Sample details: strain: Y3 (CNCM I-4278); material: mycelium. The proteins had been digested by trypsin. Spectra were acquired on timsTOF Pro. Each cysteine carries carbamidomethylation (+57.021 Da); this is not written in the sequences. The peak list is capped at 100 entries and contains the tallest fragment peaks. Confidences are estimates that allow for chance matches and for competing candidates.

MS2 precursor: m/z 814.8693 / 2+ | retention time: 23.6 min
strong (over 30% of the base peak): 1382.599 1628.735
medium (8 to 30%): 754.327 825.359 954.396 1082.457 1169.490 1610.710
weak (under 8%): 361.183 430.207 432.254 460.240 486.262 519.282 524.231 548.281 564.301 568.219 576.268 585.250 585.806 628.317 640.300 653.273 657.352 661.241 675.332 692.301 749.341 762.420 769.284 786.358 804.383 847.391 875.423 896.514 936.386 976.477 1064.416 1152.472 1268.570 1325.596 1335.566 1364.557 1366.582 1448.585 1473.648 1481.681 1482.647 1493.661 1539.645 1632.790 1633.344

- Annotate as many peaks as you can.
  361.183  b4
524.231  y4
585.250  y10^2+
653.273  y5
754.327  y6
804.383  b8
825.359  y7
875.423  b9
936.386  y8-18
954.396  y8
976.477  b10
1082.457  y9
1152.472  y10-17
1169.490  y10
1268.570  y11
1325.596  y12
1335.566  b13
1382.599  y13
1481.681  y14
1482.647  b14
1628.735  parent

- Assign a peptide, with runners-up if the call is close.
  FVGGVSQEATEDDFK, secure

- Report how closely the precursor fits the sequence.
  Theoretical m/z = 814.8756, thus error = -7.7 ppm.

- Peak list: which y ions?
  y4, y5, y6, y7, y8, y9, y10, y11, y12, y13 and y14.